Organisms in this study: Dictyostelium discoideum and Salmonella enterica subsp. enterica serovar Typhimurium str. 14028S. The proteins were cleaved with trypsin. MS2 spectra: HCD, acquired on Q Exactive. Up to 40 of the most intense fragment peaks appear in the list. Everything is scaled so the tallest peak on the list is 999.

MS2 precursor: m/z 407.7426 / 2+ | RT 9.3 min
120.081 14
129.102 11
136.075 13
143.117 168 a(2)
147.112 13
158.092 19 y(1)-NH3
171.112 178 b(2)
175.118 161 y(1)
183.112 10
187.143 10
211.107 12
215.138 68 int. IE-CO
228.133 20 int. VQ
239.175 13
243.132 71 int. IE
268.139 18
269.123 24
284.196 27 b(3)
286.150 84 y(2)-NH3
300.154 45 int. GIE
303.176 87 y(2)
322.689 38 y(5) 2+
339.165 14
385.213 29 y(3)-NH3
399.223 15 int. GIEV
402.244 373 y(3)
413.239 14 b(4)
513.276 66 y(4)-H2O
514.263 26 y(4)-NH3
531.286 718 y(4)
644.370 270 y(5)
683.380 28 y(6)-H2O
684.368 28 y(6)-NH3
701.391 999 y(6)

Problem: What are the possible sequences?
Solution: LGIEVQR
Est. probability: 0.99

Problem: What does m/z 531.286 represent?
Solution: The peak at m/z 531.286 belongs to y(4), i.e. the last 4 residues (EVQR), charge 1+.

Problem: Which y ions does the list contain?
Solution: y1, y2, y3, y4, y5 and y6.

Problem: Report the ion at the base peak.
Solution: At m/z 701.391 the ion is y(6), which denotes the last 6 residues (GIEVQR), charge 1+.